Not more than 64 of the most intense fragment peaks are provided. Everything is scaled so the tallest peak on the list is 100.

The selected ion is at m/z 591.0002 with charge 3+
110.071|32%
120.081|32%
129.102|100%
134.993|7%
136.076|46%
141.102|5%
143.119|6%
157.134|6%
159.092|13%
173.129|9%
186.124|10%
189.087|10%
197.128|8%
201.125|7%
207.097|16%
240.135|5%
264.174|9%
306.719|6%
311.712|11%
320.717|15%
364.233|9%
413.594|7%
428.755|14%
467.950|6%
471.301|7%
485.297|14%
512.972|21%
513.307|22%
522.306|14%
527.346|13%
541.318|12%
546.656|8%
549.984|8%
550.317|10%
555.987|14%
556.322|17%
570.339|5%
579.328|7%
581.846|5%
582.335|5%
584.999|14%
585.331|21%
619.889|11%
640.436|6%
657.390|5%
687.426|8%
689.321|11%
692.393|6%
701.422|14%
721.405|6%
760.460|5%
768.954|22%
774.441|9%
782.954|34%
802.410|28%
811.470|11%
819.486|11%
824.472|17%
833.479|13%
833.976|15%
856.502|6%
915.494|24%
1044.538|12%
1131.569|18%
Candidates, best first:
1) NRKKLSELLRYYTS (prob. 99%)
Elemental formula: C79H131N23O23 | Monoisotopic mass: 1769.9788 Da | Intensity explained: 47% | Bonds covered: 10 of 13 | Measured neutral mass: 1769.979 Da
Peak annotations: 136.076 = Y immonium, 173.129 = internal LS-CO, 189.087 = y(2)-H2O, 201.125 = internal LS, 207.097 = y(2), 264.174 = b(4)²⁺, 311.712 = b(5)-H2O²⁺, 320.717 = b(5)²⁺, 364.233 = b(6)²⁺, 428.755 = b(7)²⁺, 485.297 = b(8)²⁺, 527.346 = b(4), 584.999 = parent-H2O³⁺, 585.331 = parent-NH3³⁺, 619.889 = b(10)²⁺, 689.321 = y(5), 701.422 = b(11)²⁺, 774.441 = b(12)-NH3²⁺, 782.954 = b(12)²⁺, 802.410 = y(6), 824.472 = b(13)-H2O²⁺, 833.479 = b(13)²⁺, 833.976 = b(13)²⁺ iso1, 856.502 = b(7), 915.494 = y(7), 1044.538 = y(8), 1131.569 = y(9)

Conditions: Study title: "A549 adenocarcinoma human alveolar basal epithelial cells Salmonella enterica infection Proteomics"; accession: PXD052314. Species listed for the study: Escherichia coli and Homo sapiens. Sample details: strain: A549; material: cells. Prep note: protease digestion skipped. Instrument used: Orbitrap Exploris 480. Fragmentation used: HCD.